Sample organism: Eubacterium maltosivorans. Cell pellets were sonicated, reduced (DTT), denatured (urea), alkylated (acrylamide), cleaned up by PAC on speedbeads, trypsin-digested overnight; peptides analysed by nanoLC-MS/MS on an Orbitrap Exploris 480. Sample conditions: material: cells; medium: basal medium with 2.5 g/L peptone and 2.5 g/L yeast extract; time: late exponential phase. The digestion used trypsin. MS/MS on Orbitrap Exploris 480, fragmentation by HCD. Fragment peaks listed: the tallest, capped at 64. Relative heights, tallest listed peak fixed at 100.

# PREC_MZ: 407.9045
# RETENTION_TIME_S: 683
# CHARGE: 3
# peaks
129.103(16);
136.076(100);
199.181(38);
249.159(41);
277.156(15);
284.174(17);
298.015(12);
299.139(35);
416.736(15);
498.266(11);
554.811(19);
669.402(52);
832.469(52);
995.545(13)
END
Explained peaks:
284.17  y2
669.40  y6
832.47  y7
416.74  y7^2
995.55  y8
498.27  y8^2
554.81  y9^2
129.10  y1-H2O
199.18  a2
249.16  LY-CO internal
277.16  LY internal
136.08  imm. Y
Interpretation: ILYYSGKIHK
Probability correct: 0.99
PTMs: none | Formula: C59H92N14O14 | Mass error: -0.1 ppm | Matched intensity: 89% | Cleavages seen: 5 of 9 | Source protein: Elongation factor G (fusA, A0A4P9C8N5) | Protein's organism: Eubacterium maltosivorans | Precursor neutral mass: 1220.692 Da | Order taken from the database: S5-I8, H9-K10